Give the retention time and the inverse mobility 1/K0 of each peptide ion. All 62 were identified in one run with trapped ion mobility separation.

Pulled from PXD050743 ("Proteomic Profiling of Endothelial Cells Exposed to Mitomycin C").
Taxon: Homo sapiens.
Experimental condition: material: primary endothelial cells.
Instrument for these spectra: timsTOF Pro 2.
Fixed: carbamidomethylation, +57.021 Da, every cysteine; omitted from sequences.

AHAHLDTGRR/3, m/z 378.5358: 3.0 min, 1/K0 0.696
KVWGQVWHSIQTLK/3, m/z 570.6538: 33.4 min, 1/K0 0.839
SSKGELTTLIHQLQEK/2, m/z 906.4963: 33.4 min, 1/K0 1.181
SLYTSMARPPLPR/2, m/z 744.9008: 29.1 min, 1/K0 1.069
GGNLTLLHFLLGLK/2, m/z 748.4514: 61.3 min, 1/K0 1.084
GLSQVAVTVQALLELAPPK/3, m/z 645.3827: 63.2 min, 1/K0 0.916
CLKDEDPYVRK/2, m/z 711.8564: 8.9 min, 1/K0 1.015
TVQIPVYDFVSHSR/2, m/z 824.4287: 42.2 min, 1/K0 1.138
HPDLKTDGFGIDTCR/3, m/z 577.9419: 20.9 min, 1/K0 0.843
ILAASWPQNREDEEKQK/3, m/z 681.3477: 16.2 min, 1/K0 0.927
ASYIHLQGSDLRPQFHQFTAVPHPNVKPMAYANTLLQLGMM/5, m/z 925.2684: 56.8 min, 1/K0 1.129
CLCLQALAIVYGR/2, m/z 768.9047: 55.1 min, 1/K0 1.063
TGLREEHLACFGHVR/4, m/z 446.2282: 16.0 min, 1/K0 0.792
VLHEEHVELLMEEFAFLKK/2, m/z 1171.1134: 53.8 min, 1/K0 1.360
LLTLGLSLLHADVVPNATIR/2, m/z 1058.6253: 59.0 min, 1/K0 1.317
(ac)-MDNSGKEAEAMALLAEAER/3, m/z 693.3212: 50.7 min, 1/K0 1.003
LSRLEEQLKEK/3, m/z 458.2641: 11.1 min, 1/K0 0.768
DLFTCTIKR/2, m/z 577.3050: 23.4 min, 1/K0 0.903
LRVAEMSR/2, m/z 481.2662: 10.5 min, 1/K0 0.843
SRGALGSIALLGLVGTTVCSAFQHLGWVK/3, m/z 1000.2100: 64.1 min, 1/K0 1.233
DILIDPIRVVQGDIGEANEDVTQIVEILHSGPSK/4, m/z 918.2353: 63.9 min, 1/K0 1.123
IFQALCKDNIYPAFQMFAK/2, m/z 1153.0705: 54.9 min, 1/K0 1.321
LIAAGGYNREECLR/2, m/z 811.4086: 16.1 min, 1/K0 1.127
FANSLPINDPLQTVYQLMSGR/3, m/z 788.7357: 63.5 min, 1/K0 0.999
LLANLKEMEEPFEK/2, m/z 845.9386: 40.1 min, 1/K0 1.116
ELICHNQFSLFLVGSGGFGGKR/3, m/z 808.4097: 50.5 min, 1/K0 1.083
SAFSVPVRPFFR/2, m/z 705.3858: 43.7 min, 1/K0 1.022
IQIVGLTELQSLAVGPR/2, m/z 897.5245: 59.4 min, 1/K0 1.135
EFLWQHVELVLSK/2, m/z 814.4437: 55.0 min, 1/K0 1.064
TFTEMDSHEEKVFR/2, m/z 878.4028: 18.4 min, 1/K0 1.129
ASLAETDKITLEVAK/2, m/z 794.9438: 28.8 min, 1/K0 1.108
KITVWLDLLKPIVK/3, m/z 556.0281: 56.8 min, 1/K0 0.902
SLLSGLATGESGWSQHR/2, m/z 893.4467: 36.6 min, 1/K0 1.177
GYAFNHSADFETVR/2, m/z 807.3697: 22.4 min, 1/K0 1.053
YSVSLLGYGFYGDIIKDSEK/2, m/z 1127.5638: 55.7 min, 1/K0 1.394
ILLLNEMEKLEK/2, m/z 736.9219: 45.6 min, 1/K0 1.095
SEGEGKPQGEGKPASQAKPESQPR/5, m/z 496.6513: 6.0 min, 1/K0 0.855
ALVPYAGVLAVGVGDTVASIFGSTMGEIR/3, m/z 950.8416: 64.3 min, 1/K0 1.168
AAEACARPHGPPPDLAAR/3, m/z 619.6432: 11.1 min, 1/K0 0.908
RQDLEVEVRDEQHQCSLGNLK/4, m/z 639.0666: 20.1 min, 1/K0 0.902
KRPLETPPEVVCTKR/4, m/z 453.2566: 11.9 min, 1/K0 0.779
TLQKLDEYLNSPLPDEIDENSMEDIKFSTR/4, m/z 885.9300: 52.1 min, 1/K0 1.006
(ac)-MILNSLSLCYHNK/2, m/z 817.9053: 54.0 min, 1/K0 1.129
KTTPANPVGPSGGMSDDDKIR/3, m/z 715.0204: 13.3 min, 1/K0 0.985
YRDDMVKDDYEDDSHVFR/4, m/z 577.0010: 19.3 min, 1/K0 0.879
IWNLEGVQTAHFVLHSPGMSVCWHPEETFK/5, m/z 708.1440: 52.8 min, 1/K0 0.987
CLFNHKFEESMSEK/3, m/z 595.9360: 19.8 min, 1/K0 0.843
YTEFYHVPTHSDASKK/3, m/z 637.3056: 12.5 min, 1/K0 0.884
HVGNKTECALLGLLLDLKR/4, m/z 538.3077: 53.9 min, 1/K0 0.849
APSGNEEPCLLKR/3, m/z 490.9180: 14.3 min, 1/K0 0.781
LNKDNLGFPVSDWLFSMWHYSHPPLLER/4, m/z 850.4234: 61.7 min, 1/K0 1.069
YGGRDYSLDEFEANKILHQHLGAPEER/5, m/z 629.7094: 36.0 min, 1/K0 0.901
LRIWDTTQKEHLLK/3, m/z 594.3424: 24.1 min, 1/K0 0.873
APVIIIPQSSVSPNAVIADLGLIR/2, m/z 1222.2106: 62.4 min, 1/K0 1.346
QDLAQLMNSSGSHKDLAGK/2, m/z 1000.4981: 22.0 min, 1/K0 1.211
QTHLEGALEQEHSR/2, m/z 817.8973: 9.8 min, 1/K0 1.092
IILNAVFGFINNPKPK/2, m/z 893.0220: 55.6 min, 1/K0 1.202
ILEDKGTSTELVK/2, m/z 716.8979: 16.0 min, 1/K0 1.035
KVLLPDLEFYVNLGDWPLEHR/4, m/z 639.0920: 60.9 min, 1/K0 0.864
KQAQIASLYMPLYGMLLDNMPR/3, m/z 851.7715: 61.9 min, 1/K0 1.104
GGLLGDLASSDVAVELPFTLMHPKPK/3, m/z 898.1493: 60.6 min, 1/K0 1.050
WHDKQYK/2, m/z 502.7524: 5.3 min, 1/K0 0.846